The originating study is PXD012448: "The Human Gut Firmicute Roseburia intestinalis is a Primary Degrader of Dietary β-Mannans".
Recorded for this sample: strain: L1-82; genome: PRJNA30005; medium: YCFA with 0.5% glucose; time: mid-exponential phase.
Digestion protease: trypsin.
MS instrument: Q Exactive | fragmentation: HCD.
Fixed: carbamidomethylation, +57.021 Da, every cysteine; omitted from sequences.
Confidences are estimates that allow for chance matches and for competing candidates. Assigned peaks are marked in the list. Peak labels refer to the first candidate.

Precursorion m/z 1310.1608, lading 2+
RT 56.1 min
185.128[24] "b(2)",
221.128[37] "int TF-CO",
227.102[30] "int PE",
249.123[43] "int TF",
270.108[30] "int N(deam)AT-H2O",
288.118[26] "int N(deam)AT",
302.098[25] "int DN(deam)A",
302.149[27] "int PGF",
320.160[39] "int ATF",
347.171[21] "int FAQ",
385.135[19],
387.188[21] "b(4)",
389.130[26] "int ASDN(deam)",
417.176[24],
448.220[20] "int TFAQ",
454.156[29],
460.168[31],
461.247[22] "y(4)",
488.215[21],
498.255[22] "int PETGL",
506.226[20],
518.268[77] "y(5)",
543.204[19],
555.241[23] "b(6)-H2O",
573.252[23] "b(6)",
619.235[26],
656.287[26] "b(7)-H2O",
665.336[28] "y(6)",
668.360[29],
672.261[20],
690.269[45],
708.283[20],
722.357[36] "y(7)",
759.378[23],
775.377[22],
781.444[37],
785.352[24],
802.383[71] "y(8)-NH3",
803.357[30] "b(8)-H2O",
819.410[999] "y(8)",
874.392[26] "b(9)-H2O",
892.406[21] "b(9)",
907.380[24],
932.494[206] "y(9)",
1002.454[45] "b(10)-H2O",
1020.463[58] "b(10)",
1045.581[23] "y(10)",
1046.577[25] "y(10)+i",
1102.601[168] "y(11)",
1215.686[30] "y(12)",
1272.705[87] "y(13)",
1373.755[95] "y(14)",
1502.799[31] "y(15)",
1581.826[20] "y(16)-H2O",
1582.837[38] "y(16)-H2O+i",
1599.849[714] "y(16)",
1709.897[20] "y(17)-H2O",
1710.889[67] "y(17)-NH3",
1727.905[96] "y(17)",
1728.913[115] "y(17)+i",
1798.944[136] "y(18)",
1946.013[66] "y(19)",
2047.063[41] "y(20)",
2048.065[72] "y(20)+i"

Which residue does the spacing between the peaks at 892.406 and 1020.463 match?
Delta = 128.057; match: glutamine (Q) (residue mass 128.059).

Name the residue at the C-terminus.
R, arginine.

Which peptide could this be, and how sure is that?
1. IASDN(deam)ATFAQPETGLGIIPGFGGTQR	strong

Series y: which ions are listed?
y4, y5, y6, y7, y8, y9, y10, y11, y12, y13, y14, y15, y16, y17, y18, y19 and y20.

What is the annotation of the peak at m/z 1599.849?
m/z 1599.849 = y(16); the last 16 residues (PETGLGIIPGFGGTQR), charge 1+.